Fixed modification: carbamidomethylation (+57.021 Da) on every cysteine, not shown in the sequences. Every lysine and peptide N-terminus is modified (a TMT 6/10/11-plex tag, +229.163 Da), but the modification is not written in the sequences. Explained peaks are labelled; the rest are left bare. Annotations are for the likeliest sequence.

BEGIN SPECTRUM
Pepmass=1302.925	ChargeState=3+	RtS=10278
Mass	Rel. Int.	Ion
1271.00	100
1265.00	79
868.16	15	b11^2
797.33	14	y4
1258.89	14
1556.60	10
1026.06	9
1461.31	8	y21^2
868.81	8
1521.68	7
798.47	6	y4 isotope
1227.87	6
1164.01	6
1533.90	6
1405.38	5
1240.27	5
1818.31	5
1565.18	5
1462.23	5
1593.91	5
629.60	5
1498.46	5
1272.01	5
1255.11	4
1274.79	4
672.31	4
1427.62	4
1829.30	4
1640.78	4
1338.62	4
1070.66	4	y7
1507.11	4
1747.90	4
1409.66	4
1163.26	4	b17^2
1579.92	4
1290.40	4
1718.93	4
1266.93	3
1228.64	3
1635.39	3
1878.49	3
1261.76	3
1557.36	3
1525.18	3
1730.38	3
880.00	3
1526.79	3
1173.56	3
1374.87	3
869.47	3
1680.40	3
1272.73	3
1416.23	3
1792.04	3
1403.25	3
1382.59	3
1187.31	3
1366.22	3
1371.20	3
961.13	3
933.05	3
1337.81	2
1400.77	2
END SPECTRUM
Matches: {"QGVDDIEKFEDEGAGFEESS[+79.9663]ETGDYEEK": "45%", "QGVDDIEKFEDEGAGFEES[+79.9663]SETGDYEEK": "35%", "QGVDDIEKFEDEGAGFEESSET[+79.9663]GDYEEK": "10%"}
Protein's organism: Mus musculus
Precursor neutral mass: 3905.753 Da

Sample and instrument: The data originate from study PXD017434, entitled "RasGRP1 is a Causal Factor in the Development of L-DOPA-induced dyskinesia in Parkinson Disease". Sample organism: Mus musculus. Recorded for this sample: material: striatum; treatment: L-DOPA; extract: phosphopeptide enrichment (Fe-NTA). The peptides result from digestion with trypsin. The fragmentation method was CID, and the measurements were made on Orbitrap Fusion. Fragment m/z values are accurate only to about 0.5.